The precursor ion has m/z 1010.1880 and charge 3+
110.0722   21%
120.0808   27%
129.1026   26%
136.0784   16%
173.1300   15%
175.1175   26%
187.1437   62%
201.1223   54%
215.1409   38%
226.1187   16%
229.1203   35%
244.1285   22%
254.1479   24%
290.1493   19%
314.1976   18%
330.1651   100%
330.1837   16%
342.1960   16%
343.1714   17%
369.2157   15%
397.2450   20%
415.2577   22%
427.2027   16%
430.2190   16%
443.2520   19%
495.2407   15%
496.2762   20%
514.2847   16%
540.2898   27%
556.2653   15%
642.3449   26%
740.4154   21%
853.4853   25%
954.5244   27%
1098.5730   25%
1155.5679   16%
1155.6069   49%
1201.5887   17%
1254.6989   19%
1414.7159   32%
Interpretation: TIDILASLATSVDKGEC[Carbamidomethyl]VGGSTLSLLHDR (confidence 95%)
PTMs: carbamidomethylation on C17 | Elemental formula: C128H218N36O46S | Source protein: Gamma-tubulin complex component 2 (Tubgcp2, Q921G8) | Order taken from the database: T1-I2, L5-A6, S7-E16, G20-S21, S24-L25
Assignments:
110.07	imm(H)
173.13	SL-CO internal
175.12	y1
187.14	a2
201.12	SL internal
215.14	b2
244.13	DK internal
290.15	y2
330.17	b3
427.20	y3
443.25	b4
540.29	y4
740.42	y6
853.49	y7
954.52	y8
1098.57	y10
1155.61	y11
1201.59	y23++
1254.70	y12
1414.72	y13

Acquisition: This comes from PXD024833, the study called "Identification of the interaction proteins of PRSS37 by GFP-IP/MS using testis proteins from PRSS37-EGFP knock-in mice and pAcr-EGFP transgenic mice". Origin (species): Mus musculus. Conditions of this sample: material: testis; genotype: PRSS37-EGFP knock-in heterozygous; extract: anti-GFP immunoprecipitation. The digest was prepared with trypsin. The instrument used was TripleTOF 5600.